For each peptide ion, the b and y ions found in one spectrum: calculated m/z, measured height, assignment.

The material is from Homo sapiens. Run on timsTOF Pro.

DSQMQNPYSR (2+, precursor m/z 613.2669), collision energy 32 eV
BEGIN PEAKS
522.267[1.000] "y4"
636.310[0.884] "y5"
764.369[0.628] "y6"
895.409[0.876] "y7"
1023.468[0.463] "y8"
END PEAKS

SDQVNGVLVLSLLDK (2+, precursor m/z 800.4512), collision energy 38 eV
BEGIN PEAKS
203.066[0.717] "b2"
331.125[0.530] "b3"
375.224[0.548] "y3"
430.193[0.470] "b4"
488.308[0.422] "y4"
544.236[0.325] "b5"
575.340[0.500] "y5"
601.258[0.518] "b6"
688.424[1.000] "y6"
700.326[0.416] "b7"
787.492[0.723] "y7"
813.410[0.855] "b8"
900.576[0.542] "y8"
912.479[0.247] "b9"
1025.563[0.668] "b10"
1056.666[0.663] "y10"
1170.709[0.819] "y11"
1269.778[0.223] "y12"
1397.836[0.506] "y13"
END PEAKS

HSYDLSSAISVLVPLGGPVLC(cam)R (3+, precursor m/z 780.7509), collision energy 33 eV
BEGIN PEAKS
225.098[0.333] "b2"
431.190[0.463] "b8²⁺"
448.234[0.252] "y3"
484.771[0.524] "y9²⁺"
487.733[0.427] "b9²⁺"
531.249[0.549] "b10²⁺"
534.305[0.561] "y10²⁺"
547.302[0.285] "y4"
580.783[0.524] "b11²⁺"
616.273[0.419] "b5"
637.325[0.471] "b12²⁺"
640.381[0.411] "y12²⁺"
644.355[0.309] "y5"
686.859[0.366] "b13²⁺"
701.376[0.329] "y6"
703.305[0.382] "b6"
758.398[0.492] "y7"
790.337[0.207] "b7"
861.374[0.378] "b8"
871.482[0.366] "y8"
968.535[1.000] "y9"
974.458[0.244] "b9"
1061.490[0.455] "b10"
1067.603[0.411] "y10"
1160.558[0.317] "b11"
1180.687[0.256] "y11"
1273.642[0.211] "b12"
1372.711[0.195] "b13"
END PEAKS

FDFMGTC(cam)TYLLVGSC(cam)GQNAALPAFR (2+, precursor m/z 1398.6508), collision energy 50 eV
BEGIN PEAKS
393.224[0.819] "y3"
490.277[0.685] "y4"
603.361[0.496] "y5"
674.398[0.559] "y6"
745.436[0.457] "y7"
859.311[0.788] "b7"
859.478[1.000] "y8"
1123.422[0.590] "b9"
1236.506[0.244] "b10"
1291.621[0.150] "y12"
1348.643[0.725] "y13"
1349.590[0.819] "b11"
1447.711[0.323] "y14"
1448.659[0.457] "b12"
1560.795[0.268] "y15"
END PEAKS

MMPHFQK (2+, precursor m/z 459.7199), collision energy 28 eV
BEGIN PEAKS
422.240[0.364] "y3"
559.299[1.000] "y4"
644.268[0.431] "b5"
656.352[0.333] "y5"
787.392[0.333] "y6"
END PEAKS